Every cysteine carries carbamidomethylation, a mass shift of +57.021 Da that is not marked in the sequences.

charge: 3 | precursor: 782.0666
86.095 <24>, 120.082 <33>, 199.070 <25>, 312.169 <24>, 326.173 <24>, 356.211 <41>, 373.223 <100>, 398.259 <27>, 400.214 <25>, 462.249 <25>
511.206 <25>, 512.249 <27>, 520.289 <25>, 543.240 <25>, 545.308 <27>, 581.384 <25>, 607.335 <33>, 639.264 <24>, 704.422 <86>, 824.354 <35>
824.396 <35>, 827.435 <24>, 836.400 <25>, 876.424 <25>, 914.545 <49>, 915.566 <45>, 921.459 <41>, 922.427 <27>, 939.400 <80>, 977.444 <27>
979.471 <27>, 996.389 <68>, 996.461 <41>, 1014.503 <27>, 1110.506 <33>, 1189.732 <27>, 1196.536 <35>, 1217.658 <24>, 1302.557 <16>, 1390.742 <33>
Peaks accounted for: {"373.223": "y3 +PTR", "520.289": "y4 +F", "939.400": "y8", "1196.536": "y11 +SLG", "704.422": "b5", "914.545": "b7 +PI", "1217.658": "b10-18", "86.095": "Imm-L/I", "120.082": "Imm-F"}
Match: KYWLLPIFSSLGDGCSFPTR
ID confidence: 0.90
PTMs: only the fixed ones
Elemental formula: C110H162N26O29S
Bond coverage: 6 of 19

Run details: Sample source (organism): Homo sapiens. Conditions of this sample: strain: 585A1 induced pluripotent stem cell line; material: cells. The protein sample was treated with trypsin for digestion. The mass spectrometer was TripleTOF 5600.